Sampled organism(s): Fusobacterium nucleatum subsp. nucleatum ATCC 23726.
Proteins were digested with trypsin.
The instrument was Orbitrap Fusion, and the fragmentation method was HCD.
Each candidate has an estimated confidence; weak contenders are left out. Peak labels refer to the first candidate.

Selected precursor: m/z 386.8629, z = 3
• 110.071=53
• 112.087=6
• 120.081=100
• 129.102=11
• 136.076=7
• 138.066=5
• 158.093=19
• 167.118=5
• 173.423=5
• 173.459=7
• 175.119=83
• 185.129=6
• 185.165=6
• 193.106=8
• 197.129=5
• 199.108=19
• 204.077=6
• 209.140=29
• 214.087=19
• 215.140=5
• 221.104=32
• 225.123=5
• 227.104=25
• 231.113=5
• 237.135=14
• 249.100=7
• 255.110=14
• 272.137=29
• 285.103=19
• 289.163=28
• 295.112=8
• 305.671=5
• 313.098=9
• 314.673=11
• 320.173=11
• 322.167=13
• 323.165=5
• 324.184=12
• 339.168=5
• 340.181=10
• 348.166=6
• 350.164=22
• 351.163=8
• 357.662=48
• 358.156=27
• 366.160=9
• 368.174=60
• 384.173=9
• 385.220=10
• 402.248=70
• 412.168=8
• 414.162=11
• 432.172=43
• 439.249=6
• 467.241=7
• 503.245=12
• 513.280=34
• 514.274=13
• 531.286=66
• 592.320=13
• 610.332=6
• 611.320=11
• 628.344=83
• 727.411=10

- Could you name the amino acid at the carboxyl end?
  Residue: arginine (R).

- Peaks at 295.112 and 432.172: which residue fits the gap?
  A gap of 137.060 fits histidine (H), residue mass 137.059.

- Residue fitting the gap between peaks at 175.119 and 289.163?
  gap=114.044; residue=asparagine (N); residue mass=114.043

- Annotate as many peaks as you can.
  110.071 = Imm-H, 112.087 = Imm-R-NH3, 120.081 = Imm-F, 158.093 = y1-NH3, 175.119 = y1, 197.129 = int(VP), 199.108 = int(PE-CO), 209.140 = int(HV-CO), 227.104 = int(PE), 231.113 = b2-CH4SO, 237.135 = int(HV), 272.137 = y2-NH3, 285.103 = int(M[+15.9949]H), 289.163 = y2, 295.112 = b2, 305.671 = y5-H2O++, 314.673 = y5++, 368.174 = b3-CH4SO, 384.173 = int(M[+15.9949]HV), 385.220 = y3-NH3, 402.248 = y3, 414.162 = b3-H2O, 432.172 = b3, 467.241 = b4-CH4SO, 513.280 = y4-H2O, 531.286 = y4, 610.332 = y5-H2O, 611.320 = y5-NH3, 628.344 = y5, 727.411 = y6

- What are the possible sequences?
  FM[+15.9949]HVPELNR
Reliability: 0.99